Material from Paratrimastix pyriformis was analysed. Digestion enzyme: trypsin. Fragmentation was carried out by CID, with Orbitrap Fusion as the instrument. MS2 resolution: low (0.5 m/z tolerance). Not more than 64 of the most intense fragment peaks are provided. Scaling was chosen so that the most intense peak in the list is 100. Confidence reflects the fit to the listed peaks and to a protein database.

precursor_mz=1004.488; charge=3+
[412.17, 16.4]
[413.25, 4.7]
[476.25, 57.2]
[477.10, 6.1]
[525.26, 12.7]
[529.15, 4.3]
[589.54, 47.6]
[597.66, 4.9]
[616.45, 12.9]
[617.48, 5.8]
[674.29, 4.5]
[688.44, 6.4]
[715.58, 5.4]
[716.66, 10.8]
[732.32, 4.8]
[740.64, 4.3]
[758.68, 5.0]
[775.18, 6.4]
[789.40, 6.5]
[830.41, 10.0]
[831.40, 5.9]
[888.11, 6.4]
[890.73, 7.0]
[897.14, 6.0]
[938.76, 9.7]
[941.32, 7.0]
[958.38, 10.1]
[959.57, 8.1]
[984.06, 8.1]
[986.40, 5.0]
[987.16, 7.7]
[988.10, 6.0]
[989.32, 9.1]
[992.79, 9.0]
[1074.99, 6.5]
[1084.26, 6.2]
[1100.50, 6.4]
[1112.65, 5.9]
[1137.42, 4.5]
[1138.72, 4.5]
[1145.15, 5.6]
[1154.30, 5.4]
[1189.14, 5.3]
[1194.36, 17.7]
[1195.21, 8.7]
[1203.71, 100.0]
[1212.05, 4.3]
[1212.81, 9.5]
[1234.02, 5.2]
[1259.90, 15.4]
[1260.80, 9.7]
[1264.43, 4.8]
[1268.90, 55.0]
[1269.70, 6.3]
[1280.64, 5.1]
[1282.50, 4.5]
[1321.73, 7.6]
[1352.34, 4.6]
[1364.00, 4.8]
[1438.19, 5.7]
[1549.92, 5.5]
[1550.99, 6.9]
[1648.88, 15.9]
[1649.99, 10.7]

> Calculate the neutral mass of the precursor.
3010.442 Da, calculated as (m/z − 1.00728) × 3.

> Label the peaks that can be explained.
y4 (476.25), y5 +L (589.54), y6 +V (688.44), y7 +T (789.40), y11 (1203.71), y17^2 (984.06), b3 +[TMT6plex]-SWI (616.45), b4 +V (715.58), b5 +D (830.41), b7 +GA (958.38), b10 +SFE (1321.73), b12 +DL (1549.92), b13 +V (1648.88), b20^2 (1212.05), b21^2 +L (1268.90), b21-18^2 (1259.90), y4+i (477.10), b3+i (617.48), b5+i (831.40), b13+i (1649.99)

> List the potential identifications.
[TMT6plex]-SWIVDGASFEDLVC[Carbamidomethyl]DQNGTVLPGM[Oxidation]R, 0.98

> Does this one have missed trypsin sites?
No site was missed.